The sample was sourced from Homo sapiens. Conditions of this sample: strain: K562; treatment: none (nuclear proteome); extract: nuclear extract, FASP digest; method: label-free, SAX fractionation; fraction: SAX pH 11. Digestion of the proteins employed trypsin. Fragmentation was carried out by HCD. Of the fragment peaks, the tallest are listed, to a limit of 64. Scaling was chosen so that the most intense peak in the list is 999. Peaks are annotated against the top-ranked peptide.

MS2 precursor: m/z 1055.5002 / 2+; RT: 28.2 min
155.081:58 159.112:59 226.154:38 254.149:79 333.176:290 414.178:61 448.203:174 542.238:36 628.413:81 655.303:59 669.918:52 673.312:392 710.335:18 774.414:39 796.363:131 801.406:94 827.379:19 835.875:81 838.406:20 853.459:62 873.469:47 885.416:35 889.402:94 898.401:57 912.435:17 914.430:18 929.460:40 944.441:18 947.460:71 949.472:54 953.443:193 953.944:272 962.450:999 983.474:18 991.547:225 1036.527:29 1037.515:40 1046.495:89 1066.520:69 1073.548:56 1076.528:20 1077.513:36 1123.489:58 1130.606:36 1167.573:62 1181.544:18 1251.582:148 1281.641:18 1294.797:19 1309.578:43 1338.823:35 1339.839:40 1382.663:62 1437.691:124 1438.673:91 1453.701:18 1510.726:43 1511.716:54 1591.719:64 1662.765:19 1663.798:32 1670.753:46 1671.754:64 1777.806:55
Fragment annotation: 962.45: y(18)^2 | 673.31: y(6) | 333.18: y(3) | 953.94: y(18)-NH3^2 | 953.44: y(18)-H2O^2 | 448.20: y(4) | 1437.69: b(14) | 889.40: b(17)^2 | 801.41: y(7) | 1046.50: prec-H2O^2 | 835.88: y(15)^2 | 254.15: int. VPG | 1066.52: y(9) | 1671.75: y(15)+i | 1167.57: y(10) | 1382.66: y(12) | 414.18: int. PGVC[Carbamidomethyl] | 159.11: a(2) | 655.30: b(13)^2 | 155.08: int. PG | 1777.81: b(17) | 1670.75: y(15) | 1510.73: y(14) | 1309.58: b(13) | 929.46: y(8) | 226.15: int. KP | 542.24: int. PGVC[Carbamidomethyl]GA | 885.42: y(16)^2 | 827.38: y(15)-NH3^2 | 1181.54: b(12) | 1453.70: y(13) | 710.34: b(8)-H2O | 912.44: y(8)-NH3
Peptide: SVPGVC[Carbamidomethyl]GASQTHQKPQN[Deamidated]GEK (confidence 99%)
Mods: carbamidomethylation on C6 and deamidation on N17 | Theoretical neutral mass: 2108.9909 Da | Bond coverage: 13 of 19 | Taxon: Homo sapiens | Neutral mass: 2108.986 Da